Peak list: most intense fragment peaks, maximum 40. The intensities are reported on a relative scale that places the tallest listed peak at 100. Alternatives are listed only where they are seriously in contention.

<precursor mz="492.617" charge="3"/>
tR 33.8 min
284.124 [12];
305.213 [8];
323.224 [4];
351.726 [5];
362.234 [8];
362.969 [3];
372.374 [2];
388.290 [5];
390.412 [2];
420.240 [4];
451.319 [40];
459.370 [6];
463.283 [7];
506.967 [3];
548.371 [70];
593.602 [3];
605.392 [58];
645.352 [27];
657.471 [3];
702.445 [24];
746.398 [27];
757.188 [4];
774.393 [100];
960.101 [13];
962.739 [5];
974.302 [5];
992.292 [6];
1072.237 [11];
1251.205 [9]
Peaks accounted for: 451.319 y1 +K(+304.21), 548.371 y2 +P, 605.392 y3 +G, 702.445 y4 +P, 351.726 y4^2, 362.234 b1 +(+304.21)-G, 645.352 b4 +EPG, 774.393 b5 +E, 463.283 a2, 746.398 a5, 284.124 internal-EPG, 305.213 tag ion
Best candidate: (+304.21)-GEPGEPGPK(+304.21)
Match confidence: near certain, 99%
Elemental formula: C53[13C]14H108N12[15N]4O20; Calculated mass: 1474.8277 Da; Explained intensity: 81%; Bonds covered: 6 of 8; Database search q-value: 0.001; Order not shown by the fragments: E2-G4

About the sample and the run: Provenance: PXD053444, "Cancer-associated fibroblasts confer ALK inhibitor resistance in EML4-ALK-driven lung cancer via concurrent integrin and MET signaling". In terms of species, the sample is from Homo sapiens. The study asks how cancer-associated fibroblasts make EML4-ALK-driven non-small cell lung cancer cells resistant to ALK kinase inhibitors. Cell-type-specific labelling with amino acid precursors (CTAP) was combined with TMTpro 16-plex expression proteomics to compare cancer cells in monoculture and in coculture with fibroblasts, treated with vehicle (DMSO) or an ALK inhibitor, with 4 replicates each. All runs here are high-pH fractions of one multiplexed pool. Conditions of this sample: run type: fraction series; extract: whole proteome (no phospho-enrichment); tmt channels: vehicle (DMSO) or ALK inhibitor (AL1), monoculture or coculture with fibroblasts, 4 replicates each; fraction: 08. The peptides come from proteins digested with trypsin. The experiment used Q Exactive as its mass spectrometer.